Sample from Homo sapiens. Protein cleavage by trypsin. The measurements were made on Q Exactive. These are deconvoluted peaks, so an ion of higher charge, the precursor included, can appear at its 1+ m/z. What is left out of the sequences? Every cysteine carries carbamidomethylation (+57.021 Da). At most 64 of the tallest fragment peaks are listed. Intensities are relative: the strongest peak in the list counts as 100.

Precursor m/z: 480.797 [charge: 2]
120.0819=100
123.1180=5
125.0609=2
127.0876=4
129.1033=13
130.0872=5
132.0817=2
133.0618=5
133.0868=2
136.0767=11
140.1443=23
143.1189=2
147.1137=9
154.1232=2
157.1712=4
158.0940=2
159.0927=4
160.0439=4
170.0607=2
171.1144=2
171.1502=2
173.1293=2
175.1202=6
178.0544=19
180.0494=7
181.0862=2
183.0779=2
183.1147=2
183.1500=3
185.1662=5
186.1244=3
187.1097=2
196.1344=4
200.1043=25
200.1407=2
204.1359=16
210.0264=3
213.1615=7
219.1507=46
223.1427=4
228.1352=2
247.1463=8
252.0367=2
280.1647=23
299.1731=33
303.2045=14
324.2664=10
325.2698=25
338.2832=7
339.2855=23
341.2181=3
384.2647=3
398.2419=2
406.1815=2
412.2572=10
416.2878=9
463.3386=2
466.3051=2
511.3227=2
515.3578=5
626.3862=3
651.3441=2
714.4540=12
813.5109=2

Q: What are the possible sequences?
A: FVAQVLVGK 99%

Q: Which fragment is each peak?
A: [(147.1137, "y1"), (204.1359, "y2"), (303.2045, "y3"), (416.2878, "y4"), (515.3578, "y5"), (714.4540, "y7"), (247.1463, "b2"), (129.1033, "y1-H2O"), (130.0872, "y1-NH3"), (186.1244, "y2-H2O"), (187.1097, "y2-NH3"), (626.3862, "y6-NH3"), (219.1507, "a2"), (143.1189, "int(VA-CO)"), (171.1144, "int(VA)"), (185.1662, "int(VL-CO)"), (200.1043, "int(AQ)"), (200.1407, "int(QV-CO)"), (213.1615, "int(VL)"), (228.1352, "int(QV)"), (299.1731, "int(VAQ)"), (341.2181, "int(QVL)"), (398.2419, "int(VAQV)"), (412.2572, "int(AQVL)"), (120.0819, "imm F")]

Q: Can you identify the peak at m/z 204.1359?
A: The peak at m/z 204.1359 belongs to y2, i.e. the last 2 residues (GK), charge 1+.

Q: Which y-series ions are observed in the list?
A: y1, y2, y3, y4, y5 and y7.

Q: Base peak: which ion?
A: m/z 120.0819 is identified as imm F, representing the immonium ion of phenylalanine.